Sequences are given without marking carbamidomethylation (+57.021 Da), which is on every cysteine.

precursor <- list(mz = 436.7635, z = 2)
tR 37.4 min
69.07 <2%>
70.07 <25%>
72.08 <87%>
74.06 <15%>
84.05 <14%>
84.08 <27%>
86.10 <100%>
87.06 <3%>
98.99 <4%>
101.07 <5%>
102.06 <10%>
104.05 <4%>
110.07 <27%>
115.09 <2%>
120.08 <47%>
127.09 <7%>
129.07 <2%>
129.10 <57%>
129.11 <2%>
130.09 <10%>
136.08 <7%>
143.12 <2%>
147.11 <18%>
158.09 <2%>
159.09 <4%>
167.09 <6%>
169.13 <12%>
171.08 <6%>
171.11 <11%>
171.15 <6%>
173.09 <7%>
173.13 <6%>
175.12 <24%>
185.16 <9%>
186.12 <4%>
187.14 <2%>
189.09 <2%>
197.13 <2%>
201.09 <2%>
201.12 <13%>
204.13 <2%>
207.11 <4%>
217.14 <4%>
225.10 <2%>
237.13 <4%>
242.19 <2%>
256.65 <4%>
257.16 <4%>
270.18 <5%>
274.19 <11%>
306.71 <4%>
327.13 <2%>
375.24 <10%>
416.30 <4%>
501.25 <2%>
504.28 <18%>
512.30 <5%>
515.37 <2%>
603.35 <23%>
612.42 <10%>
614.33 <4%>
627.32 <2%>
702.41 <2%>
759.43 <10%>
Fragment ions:
- y1, 175.12
- y2, 274.19
- y3, 375.24
- y4, 504.28
- y5, 603.35
- y6, 702.41
- y7, 759.43
- b2, 171.11
- b3, 270.18
- y1-17, 158.09
- y2-17, 257.16
- a2, 143.12
- a3, 242.19
- int TV-28, 173.13
- int TV, 201.12
- imm. V, 72.08
- imm. T, 74.06
- imm. E-18, 84.05
- imm. L/I, 86.10
- imm. E, 102.06
- imm. R, 129.11
Best hit: LGVVETVR
Estimated probability: 0.99
Modified residues: none
Chemical formula: C38H69N11O12
Share of listed intensity explained: 51%
Backbone bonds with an ion: 7 of 7
Source protein: BD-FAE-like domain-containing protein (DPMN_032734, A0A9D4RKI7)
Location: 476-483
Organism: Dreissena polymorpha
Observed mass: 871.512 Da
Residues whose order the peaks leave open: none

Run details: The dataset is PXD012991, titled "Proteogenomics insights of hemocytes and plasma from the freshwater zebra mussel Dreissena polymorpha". The sample originates from Dreissena polymorpha. Peptides were generated by digestion with trypsin. Data were collected on Q Exactive.